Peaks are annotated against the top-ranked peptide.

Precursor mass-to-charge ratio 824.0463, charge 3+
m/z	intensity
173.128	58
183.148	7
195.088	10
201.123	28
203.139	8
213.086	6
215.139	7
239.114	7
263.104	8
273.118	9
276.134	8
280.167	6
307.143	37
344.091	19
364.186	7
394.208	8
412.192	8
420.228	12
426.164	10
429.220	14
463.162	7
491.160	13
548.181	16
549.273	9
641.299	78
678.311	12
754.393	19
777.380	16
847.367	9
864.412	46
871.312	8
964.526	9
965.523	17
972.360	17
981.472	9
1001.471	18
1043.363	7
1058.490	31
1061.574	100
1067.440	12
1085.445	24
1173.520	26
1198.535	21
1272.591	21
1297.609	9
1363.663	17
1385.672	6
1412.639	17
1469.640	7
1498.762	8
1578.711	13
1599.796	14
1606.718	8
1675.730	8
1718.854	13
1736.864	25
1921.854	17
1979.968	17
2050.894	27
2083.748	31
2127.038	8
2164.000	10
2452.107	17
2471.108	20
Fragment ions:
| m/z | ion |
|---|---|
| 195.09 | internal-GH |
| 215.14 | internal-TI |
| 239.11 | internal-HT |
| 276.13 | internal-AFG |
| 307.14 | y_2 |
| 344.09 | b_3 |
| 420.23 | y_3 |
| 463.16 | a_4 |
| 491.16 | b_4 |
| 548.18 | b_5 |
| 549.27 | y_4 |
| 678.31 | y_5 |
| 777.38 | y_6 |
| 847.37 | b_15^2 |
| 864.41 | y_7 |
| 871.31 | b_7 |
| 972.36 | b_8 |
| 981.47 | y_17-H2O^2 |
| 1001.47 | y_8 |
| 1058.49 | y_9 |
| 1067.44 | b_9-H2O |
| 1085.45 | b_9 |
| 1173.52 | y_10 |
| 1198.54 | b_10 |
| 1272.59 | y_11 |
| 1297.61 | b_11 |
| 1385.67 | y_12 |
| 1412.64 | b_12 |
| 1469.64 | b_13 |
| 1498.76 | y_13 |
| 1578.71 | a_14 |
| 1599.80 | y_14 |
| 1606.72 | b_14 |
| 1675.73 | b_15-H2O |
| 1718.85 | y_15-H2O |
| 1736.86 | y_15 |
| 1921.85 | b_17 |
| 1979.97 | y_17 |
| 2050.89 | b_18 |
| 2127.04 | y_18 |
| 2164.00 | b_19 |
Match: C[Pyro-carbamidomethyl]EAFGWHTIIVDGHSVEELC[Carbamidomethyl]K
Estimated confidence: 70%
Observed mass: 2469.117 Da

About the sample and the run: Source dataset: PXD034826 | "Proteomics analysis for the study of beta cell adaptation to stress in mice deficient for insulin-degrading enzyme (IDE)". The sample was prepared from Mus musculus. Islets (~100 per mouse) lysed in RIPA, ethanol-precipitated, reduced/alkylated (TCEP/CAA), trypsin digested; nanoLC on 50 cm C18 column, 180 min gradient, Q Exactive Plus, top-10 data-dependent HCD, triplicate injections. Sample conditions: strain: NOD; material: pancreatic islets. Digest: trypsin. Charge deconvolution was applied to those fragments whose charge was readable.